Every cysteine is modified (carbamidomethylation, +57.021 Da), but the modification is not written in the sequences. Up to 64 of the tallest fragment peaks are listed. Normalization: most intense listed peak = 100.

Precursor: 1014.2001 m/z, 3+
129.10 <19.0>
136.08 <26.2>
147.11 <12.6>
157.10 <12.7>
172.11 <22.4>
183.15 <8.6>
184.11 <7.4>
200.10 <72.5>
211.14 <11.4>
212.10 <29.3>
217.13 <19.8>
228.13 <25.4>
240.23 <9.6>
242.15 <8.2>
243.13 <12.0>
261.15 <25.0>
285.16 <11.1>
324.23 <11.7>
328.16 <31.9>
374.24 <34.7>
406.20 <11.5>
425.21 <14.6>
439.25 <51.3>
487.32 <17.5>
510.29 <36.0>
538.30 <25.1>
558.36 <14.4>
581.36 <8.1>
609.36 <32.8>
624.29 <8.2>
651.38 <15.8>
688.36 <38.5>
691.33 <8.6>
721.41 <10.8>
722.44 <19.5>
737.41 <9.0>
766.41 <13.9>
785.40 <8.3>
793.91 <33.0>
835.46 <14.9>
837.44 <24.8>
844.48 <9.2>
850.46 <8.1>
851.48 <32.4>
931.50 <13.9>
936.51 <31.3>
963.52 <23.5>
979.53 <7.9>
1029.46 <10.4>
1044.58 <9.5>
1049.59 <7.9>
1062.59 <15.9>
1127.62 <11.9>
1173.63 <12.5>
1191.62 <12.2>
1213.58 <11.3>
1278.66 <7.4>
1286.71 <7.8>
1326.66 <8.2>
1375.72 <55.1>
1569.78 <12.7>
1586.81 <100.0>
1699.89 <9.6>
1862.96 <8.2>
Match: [+43.0058]-GVQPLLDAVLEYLPNPSEVQNYAILNK
Est. probability: 0.99
Other possibilities: none in contention
Modifications: carbamylation on the N-terminus
Chemical formula: C138H218N34O43
Monoisotopic mass: 3039.5917 Da
Matched intensity: 79%
Cleavages seen: 23 of 26
Stretches of unproven order: G1-V2, P14-N15, N21-Y22
Interpreted peaks:
- 147.11: y1
- 261.15: y2
- 374.24: y3
- 487.32: y4
- 558.36: y5
- 835.46: y7
- 963.52: y8
- 1062.59: y9
- 1191.62: y10
- 1278.66: y11
- 1375.72: y12
- 688.36: y12(2+)
- 1586.81: y14
- 793.91: y14(2+)
- 1699.89: y15
- 1862.96: y16
- 200.10: b2
- 328.16: b3
- 425.21: b4
- 538.30: b5
- 651.38: b6
- 766.41: b7
- 837.44: b8
- 936.51: b9
- 1049.59: b10
- 129.10: y1-18
- 1569.78: y14-17
- 785.40: y14-17(2+)
- 172.11: a2
- 183.15: internal PL-28
- 184.11: internal PN-28
- 211.14: internal PL
- 212.10: internal PN
- 228.13: internal VQ
- 243.13: internal LE
- 324.23: internal PLL
- 406.20: internal LEY
- 439.25: internal PLLD
- 510.29: internal PLLDA
- 609.36: internal PLLDAV
- 624.29: internal PNPSEV
- 136.08: Y immonium

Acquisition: The material is from Homo sapiens. Recorded for this sample: run type: fraction series; strain: HEK293; material: cells; dose: 1 mg peptide; fraction: 01. The protein sample was treated with trypsin for digestion. Fragmentation technique: HCD.